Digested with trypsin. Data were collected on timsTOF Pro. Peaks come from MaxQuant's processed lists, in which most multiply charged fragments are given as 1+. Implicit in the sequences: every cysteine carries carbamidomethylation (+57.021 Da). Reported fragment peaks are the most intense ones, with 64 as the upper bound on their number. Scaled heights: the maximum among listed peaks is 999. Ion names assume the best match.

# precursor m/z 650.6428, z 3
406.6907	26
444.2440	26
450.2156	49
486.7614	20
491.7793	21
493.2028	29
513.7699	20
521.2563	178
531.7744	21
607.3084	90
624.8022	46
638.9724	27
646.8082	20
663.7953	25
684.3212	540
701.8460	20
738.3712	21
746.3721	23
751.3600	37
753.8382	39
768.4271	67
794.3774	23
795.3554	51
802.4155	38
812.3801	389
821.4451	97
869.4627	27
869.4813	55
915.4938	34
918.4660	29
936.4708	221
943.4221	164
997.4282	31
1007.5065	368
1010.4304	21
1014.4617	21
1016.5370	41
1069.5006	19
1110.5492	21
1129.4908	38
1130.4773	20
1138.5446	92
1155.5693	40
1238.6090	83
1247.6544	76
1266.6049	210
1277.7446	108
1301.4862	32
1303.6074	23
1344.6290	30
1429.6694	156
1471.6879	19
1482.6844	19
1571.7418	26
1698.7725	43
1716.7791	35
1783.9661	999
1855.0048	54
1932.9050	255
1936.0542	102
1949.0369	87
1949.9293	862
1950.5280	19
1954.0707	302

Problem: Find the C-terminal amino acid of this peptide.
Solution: Lysine, written K.

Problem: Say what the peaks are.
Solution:
m/z 450.2156: y4
m/z 521.2563: y5
m/z 684.3212: y6
m/z 812.3801: y7
m/z 406.6907: y7²⁺
m/z 943.4221: y8
m/z 1014.4617: y9
m/z 1129.4908: y10
m/z 753.8382: y12²⁺
m/z 444.2440: b4
m/z 607.3084: b5
m/z 821.4451: b6
m/z 936.4708: b7
m/z 1007.5065: b8
m/z 1138.5446: b9
m/z 1266.6049: b10
m/z 1429.6694: b11
m/z 794.3774: b13²⁺
m/z 1716.7791: b14
m/z 795.3554: y7-NH3
m/z 997.4282: y9-NH3
m/z 663.7953: y11-NH3²⁺
m/z 918.4660: b7-H2O
m/z 624.8022: b10-H2O²⁺
m/z 1482.6844: b12-H2O
m/z 1698.7725: b14-H2O
m/z 1110.5492: a9
m/z 1238.6090: a10
m/z 1949.9293: prec

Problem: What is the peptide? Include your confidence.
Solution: KDSLYK(hib)DAMQYASESK
How sure: 90%

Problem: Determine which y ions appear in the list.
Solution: y4, y5, y6, y7, y8, y9, y10 and y12.

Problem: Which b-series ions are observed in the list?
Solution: b4, b5, b6, b7, b8, b9, b10, b11, b13 and b14.

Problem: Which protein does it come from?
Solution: Clathrin heavy chain 1 (Cltc, Q68FD5), residues 1530 to 1545; number of other genes with the same peptide: 1.